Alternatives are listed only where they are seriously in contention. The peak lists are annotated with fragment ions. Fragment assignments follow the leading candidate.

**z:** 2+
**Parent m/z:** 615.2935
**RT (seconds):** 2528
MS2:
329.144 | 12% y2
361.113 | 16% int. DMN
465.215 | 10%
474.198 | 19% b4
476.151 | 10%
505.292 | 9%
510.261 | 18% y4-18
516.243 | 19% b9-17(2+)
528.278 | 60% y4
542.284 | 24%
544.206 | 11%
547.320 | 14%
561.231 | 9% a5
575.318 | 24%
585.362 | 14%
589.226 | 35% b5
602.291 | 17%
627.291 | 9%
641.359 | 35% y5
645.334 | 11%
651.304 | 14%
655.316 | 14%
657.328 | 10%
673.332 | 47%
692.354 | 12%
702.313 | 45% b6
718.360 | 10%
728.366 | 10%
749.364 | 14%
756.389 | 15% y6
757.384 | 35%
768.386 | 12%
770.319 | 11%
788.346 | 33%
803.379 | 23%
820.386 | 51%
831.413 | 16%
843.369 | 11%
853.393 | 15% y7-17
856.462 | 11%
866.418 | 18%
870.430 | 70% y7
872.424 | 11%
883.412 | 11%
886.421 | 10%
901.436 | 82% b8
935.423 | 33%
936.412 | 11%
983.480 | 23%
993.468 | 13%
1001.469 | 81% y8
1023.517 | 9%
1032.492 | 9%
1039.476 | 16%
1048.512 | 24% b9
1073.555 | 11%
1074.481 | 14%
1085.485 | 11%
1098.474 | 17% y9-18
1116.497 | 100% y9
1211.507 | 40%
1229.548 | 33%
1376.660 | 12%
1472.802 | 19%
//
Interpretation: IDMNDIKAFY (confident, 99%)
Modified residues: none
Chemical formula: C56H84N12O17S
Monoisotopic mass: 1228.5798 Da
Matched intensity: 46%
Cleavages seen: 8 of 9
Protein: Annexin A1 (ANXA1, P04083)
Precursor neutral mass: 1228.572 Da
Residues the ladder does not order: K7-A8

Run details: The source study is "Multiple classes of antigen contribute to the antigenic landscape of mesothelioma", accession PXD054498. Source organism: Homo sapiens. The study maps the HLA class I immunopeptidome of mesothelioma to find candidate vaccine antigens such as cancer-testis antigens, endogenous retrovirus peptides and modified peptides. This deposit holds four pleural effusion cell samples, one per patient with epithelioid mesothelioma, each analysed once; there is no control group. Sample conditions: material: pleural effusion cells; clinical group: epithelioid malignant pleural mesothelioma; extract: HLA class I peptides (W6/32 immunoprecipitation). The workflow contained no protease digestion step. Source instrument: Bruker Daltonics timsTOF series.